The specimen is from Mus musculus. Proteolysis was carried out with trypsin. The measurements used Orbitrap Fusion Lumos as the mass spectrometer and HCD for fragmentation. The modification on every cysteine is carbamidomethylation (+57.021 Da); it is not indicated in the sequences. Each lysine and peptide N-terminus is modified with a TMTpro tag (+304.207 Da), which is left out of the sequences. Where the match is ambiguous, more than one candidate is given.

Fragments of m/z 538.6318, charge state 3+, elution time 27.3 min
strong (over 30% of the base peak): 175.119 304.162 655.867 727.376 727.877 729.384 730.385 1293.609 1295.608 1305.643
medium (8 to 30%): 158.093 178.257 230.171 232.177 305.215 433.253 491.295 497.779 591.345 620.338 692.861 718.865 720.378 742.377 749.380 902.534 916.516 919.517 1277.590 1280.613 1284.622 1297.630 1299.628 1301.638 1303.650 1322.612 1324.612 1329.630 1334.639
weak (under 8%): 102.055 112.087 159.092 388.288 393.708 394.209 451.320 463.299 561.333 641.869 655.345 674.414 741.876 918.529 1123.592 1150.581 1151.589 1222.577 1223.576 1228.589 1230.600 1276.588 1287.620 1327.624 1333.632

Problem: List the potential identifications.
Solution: WEEKEER
Certainty: 99%

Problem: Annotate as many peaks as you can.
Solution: 175.119: y1, 304.162: y2, 433.253: y4++, 497.779: y5++, 1123.592: y6, 491.295: b1, 620.338: b2, 749.380: b3, 591.345: b4++, 655.867: b5++, 158.093: y1-NH3, 463.299: a1, 102.055: immonium E, 112.087: immonium R-NH3, 159.092: immonium W, 305.215: cleaved tag

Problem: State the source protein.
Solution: Lysocardiolipin acyltransferase 1 (Lclat1, Q3UN02), residues 270 to 276.

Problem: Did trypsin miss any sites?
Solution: Number missed: 1, directly after K4.

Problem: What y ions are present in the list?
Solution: y1, y2, y4, y5 and y6.